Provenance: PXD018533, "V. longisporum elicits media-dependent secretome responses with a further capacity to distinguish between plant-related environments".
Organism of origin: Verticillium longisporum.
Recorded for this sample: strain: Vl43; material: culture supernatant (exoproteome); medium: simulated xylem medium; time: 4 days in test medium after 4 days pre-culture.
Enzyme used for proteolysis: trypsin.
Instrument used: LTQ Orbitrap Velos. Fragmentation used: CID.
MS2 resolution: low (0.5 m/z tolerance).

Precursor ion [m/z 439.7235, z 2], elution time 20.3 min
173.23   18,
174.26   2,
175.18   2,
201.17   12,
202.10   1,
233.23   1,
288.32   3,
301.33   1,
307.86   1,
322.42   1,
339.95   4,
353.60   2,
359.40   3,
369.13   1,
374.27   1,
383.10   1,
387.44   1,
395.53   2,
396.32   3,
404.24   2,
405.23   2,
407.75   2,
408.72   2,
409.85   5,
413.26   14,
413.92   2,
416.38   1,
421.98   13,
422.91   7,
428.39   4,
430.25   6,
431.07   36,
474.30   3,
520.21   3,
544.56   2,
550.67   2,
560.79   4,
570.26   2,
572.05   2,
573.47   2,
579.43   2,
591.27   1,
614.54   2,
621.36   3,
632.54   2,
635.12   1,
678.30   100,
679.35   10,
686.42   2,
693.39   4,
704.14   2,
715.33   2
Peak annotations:
* 175.18 = y1
* 288.32 = y2
* 359.40 = y3
* 474.30 = y4
* 621.36 = y5
* 678.30 = y6
* 396.32 = y7^2
* 201.17 = b2
* 520.21 = b5
* 686.42 = b7-H2O
* 173.23 = a2
* 431.07 = prec-H2O^2
* 679.35 = y6 M+1
ID: SLGM(+15.99)N(+0.98)AIR, 0.99
Modifications: oxidation on M4 and deamidation on N5
Chemical formula: C35H63N11O13S
Theoretical neutral mass: 877.4328 Da
Precursor error: -0.3 ppm
Cleavages seen: 7 of 7
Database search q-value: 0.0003
Observed mass: 877.432 Da
Order not shown by the fragments: none